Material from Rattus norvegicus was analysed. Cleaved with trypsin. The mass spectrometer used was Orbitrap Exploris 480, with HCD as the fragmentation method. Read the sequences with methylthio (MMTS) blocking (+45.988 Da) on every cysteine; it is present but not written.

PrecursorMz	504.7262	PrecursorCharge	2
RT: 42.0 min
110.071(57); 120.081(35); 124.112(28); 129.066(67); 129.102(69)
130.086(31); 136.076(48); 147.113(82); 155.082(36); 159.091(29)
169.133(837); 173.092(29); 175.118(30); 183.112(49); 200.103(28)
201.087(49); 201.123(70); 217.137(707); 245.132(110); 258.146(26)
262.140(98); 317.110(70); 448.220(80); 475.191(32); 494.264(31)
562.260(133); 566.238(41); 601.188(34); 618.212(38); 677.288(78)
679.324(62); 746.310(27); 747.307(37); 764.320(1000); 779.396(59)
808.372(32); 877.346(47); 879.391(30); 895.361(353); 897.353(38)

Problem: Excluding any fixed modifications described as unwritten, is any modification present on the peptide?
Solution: Modifications to report: none.

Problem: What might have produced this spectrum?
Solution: LMSDNWDK (confidence 0.99)

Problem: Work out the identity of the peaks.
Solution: 129.102 y1-H2O; 130.086 y1-NH3; 147.113 y1; 159.091 imm(W); 217.137 a2; 245.132 b2; 262.140 y2; 317.110 int(SDN); 448.220 y3; 562.260 y4; 677.288 y5; 746.310 y6-H2O; 747.307 b6; 764.320 y6; 877.346 y7-H2O; 895.361 y7